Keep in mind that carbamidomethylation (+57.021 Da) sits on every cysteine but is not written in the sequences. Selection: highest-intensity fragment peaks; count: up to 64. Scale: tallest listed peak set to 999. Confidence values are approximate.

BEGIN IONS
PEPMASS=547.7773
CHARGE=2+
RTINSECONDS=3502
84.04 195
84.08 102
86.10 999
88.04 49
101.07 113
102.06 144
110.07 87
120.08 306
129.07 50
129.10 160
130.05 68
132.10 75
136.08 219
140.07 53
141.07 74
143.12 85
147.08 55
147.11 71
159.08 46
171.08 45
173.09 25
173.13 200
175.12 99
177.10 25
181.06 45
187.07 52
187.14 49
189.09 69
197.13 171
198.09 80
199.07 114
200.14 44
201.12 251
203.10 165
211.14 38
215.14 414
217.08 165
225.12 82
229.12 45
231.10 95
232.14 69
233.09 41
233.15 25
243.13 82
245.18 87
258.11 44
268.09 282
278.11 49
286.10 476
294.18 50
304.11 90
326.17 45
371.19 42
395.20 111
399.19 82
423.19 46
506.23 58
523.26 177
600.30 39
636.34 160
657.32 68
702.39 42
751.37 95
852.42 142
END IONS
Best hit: ELTDIQYGR, 99%
Molecular formula: C47H75N13O17
Calculated monoisotopic mass: 1093.5404 Da
Precursor error: -0.3 ppm
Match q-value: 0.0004
Neutral mass: 1093.540 Da
Fragment assignments:
86.10: Imm-L/I
215.14: a2
136.08: Imm-Y
84.04: Imm-E-H2O
523.26: y4
636.34: y5
102.06: a1
852.42: y7
101.07: Imm-Q
395.20: y3
175.12: y1
751.37: y6
243.13: b2
225.12: b2-H2O
232.14: y2
506.23: y4-NH3
88.04: Imm-D
326.17: b3-H2O

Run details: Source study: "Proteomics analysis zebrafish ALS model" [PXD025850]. The sample under study is from Danio rerio. Sample conditions: material: whole larvae; time: 6 days post fertilization. Digested with trypsin. Mass spectrometer: Q Exactive.